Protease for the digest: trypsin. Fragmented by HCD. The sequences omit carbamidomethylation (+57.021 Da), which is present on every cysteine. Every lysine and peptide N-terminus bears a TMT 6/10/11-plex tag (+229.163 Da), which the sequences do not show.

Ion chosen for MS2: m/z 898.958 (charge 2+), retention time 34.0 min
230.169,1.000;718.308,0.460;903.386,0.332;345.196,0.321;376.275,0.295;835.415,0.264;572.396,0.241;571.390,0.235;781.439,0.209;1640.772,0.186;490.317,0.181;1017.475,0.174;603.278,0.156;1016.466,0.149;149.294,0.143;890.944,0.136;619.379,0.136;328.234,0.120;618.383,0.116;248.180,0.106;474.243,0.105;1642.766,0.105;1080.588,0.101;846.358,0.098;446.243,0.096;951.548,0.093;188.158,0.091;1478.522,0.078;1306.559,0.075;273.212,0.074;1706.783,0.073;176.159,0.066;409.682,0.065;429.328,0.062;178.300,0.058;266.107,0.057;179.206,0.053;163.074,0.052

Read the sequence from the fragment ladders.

Precursor: m/z 898.958; charge: 2+; neutral mass: 1795.901 Da.

y ions: C-terminus first, starting mass water plus a proton (19.018):
y1 376.275: +357.257 = K(+229.16)
y2 490.317: +114.042 = N
y3 618.383: +128.066 = Q
y4 781.439: +163.056 = Y
y6 951.548: +170.109 = a gap that may be A + V, or G + L/I (this step gives no order)
What remains between the final y ion and the whole peptide (MH+)? 845.36 = a gap that this step does not resolve

b series, N-terminal residue first, counted from a proton (1.007):
b1 345.196: +344.189 = D with the terminal +229.16
b2 474.243: +129.047 = E
b3 603.278: +129.035 = E
b4 718.308: +115.030 = D
b5 846.358: +128.050 = Q
b6 903.386: +57.028 = G
b7 1016.466: +113.080 = L/I

For the matched peptide, DEEDQGIYQNK, the calculated mass is 1795.899 Da. The ladders do not distinguish L from I.

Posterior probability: 99%
Marked peaks: 376.275 -> y1, 490.317 -> y2, 618.383 -> y3, 781.439 -> y4, 951.548 -> y6, 345.196 -> b1, 474.243 -> b2, 603.278 -> b3, 718.308 -> b4, 846.358 -> b5, 903.386 -> b6, 1016.466 -> b7, 446.243 -> a2, 230.169 -> tag ion, 1017.475 -> b7 iso1